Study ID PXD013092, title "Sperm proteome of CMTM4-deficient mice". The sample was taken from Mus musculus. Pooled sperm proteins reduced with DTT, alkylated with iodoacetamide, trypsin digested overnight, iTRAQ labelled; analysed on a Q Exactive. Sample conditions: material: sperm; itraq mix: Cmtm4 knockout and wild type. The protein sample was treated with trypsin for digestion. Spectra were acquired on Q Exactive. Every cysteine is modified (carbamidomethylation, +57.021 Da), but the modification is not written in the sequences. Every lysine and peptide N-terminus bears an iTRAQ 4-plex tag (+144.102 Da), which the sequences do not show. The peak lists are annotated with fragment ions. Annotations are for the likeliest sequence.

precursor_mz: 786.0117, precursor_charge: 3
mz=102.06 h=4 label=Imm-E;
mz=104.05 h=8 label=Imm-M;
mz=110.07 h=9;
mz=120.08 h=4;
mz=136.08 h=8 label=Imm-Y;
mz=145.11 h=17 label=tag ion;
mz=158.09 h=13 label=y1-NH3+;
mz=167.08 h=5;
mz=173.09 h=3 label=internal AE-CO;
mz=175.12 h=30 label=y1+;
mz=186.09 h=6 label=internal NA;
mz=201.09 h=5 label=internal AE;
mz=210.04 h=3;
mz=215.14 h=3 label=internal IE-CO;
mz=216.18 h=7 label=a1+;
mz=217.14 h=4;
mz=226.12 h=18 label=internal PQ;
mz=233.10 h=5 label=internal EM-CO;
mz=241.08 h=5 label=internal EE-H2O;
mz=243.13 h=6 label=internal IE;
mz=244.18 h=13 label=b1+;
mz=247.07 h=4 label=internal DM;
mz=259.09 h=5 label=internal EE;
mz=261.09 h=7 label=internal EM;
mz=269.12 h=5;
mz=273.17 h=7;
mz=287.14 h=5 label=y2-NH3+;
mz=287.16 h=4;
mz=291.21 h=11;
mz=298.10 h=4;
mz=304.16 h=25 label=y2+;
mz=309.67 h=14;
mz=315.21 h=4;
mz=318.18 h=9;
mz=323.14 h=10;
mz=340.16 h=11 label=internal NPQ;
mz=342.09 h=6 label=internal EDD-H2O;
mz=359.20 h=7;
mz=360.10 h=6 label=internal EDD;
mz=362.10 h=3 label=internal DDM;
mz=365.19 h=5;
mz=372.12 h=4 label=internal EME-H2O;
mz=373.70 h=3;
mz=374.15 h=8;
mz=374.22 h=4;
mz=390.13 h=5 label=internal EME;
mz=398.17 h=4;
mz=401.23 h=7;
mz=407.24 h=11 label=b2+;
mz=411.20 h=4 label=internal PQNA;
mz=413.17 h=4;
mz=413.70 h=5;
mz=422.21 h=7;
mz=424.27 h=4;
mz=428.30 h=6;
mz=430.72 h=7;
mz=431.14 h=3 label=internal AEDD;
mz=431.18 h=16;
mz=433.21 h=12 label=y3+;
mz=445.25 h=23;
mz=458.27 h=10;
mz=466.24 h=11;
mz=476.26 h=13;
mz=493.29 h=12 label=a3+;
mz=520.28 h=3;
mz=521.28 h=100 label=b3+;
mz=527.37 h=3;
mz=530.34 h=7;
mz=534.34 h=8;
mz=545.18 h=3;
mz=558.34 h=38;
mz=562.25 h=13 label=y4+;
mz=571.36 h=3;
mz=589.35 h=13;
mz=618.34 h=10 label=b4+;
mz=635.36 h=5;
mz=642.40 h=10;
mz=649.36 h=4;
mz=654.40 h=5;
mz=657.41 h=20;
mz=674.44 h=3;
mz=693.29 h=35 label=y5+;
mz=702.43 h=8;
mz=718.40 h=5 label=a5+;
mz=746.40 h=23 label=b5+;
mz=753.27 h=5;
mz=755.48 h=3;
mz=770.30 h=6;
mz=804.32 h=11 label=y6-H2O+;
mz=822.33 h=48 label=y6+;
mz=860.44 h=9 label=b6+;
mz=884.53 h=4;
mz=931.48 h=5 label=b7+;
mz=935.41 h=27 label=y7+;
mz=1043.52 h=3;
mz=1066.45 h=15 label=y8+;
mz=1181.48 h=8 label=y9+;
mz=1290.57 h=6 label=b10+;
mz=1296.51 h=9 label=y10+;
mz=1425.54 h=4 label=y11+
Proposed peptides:
#1 VYNPQNAEDDMIEMEEER (confidence 0.99)
Mods: only the fixed ones
Monoisotopic mass: 2355.0117 Da
Mass error: +0.7 ppm
Share of listed intensity explained: 61%
Bonds covered: 17 of 17
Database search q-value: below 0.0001
Protein: Nucleobindin-2 (Nucb2, P81117)
Residues: 277-294
Neutral mass: 2355.013 Da
Order not shown by the fragments: none